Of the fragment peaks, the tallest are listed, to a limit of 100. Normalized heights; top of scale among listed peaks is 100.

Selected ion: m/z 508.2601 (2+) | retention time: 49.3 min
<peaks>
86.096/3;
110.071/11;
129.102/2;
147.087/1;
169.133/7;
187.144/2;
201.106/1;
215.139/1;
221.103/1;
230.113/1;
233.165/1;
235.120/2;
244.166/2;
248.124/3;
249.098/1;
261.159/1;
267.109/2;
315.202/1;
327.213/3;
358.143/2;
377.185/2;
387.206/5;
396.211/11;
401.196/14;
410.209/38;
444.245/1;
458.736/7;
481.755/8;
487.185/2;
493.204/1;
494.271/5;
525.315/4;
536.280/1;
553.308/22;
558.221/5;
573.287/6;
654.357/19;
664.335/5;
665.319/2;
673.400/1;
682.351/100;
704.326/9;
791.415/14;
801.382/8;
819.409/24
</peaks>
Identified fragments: {"L/I immonium": 86.096, "y1-H2O": 129.102, "a2": 187.144, "b2": 215.139, "y2": 244.166, "y3": 315.202, "y7(2+)": 401.196, "y4": 444.245, "y5": 573.287, "y6": 704.326, "y7": 801.382}
Assignment: LTPMEEAPK [0.90]
Calculated monoisotopic mass: 1014.5056 Da
Backbone bonds with an ion: 6 of 8
Protein's organism: Mus musculus
Peptide ends: one end was not made by the enzyme

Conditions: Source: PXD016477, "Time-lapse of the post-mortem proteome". Sampled organism(s): Mus musculus. This study follows the proteome of the mouse mandible (dentary) through post-mortem time to see which cellular pathways persist or change after death. Dentaries from adult male mice kept at 21 °C after death were collected at 1, 3, 6, 24, 96, 168 and 720 h post-mortem, with three or four dentaries per time point, and compared by label-free spectral counting. Digestion was done with trypsin. The data come from Q Exactive.